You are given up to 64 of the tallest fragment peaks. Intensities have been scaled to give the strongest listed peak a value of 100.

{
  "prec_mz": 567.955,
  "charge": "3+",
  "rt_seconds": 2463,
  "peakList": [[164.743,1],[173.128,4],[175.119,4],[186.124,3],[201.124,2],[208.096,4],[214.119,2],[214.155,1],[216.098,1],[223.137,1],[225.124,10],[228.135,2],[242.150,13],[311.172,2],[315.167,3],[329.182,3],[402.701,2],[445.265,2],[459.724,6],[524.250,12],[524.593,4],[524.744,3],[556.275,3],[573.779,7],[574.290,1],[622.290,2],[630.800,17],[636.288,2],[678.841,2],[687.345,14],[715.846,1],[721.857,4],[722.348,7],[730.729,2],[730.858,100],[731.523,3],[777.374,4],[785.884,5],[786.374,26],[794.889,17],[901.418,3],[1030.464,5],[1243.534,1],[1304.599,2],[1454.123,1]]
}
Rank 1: LQSINVENTEENRR, 99%
Elemental formula: C68H116N24O27
Calculated mass: 1700.8442 Da
Explained intensity: 81%
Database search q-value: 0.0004
Observed mass: 1700.843 Da
Residues the ladder does not order: T9-E11, N12-R13
Peak annotations:
ion	m/z
y1	175.119
y3	445.265
y3++	223.137
y6++	402.701
y7++	459.724
y8++	524.250
y9++	573.779
y10++	630.800
y11++	687.345
y12++	730.858
y13++	794.889
b2	242.150
b3	329.182
y7-NH3	901.418
y8-NH3	1030.464
y10-NH3++	622.290
y12-H2O++	721.857
y12-NH3++	722.348
y13-H2O++	785.884
b2-NH3	225.124
b3-H2O	311.172
a2	214.155
SI-CO internal	173.128
NV-CO internal	186.124
SI internal	201.124
NV internal	214.119
QS internal	216.098
IN internal	228.135
SIN internal	315.167

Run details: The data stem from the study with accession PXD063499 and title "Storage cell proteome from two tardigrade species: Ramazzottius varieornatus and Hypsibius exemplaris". Species listed for the study: Ramazzottius varieornatus and Hypsibius exemplaris. Recorded for this sample: material: storage cells; treatment: starved 48 h. enzyme=trypsin. Fragmentation: HCD; instrument: Orbitrap Exploris 480.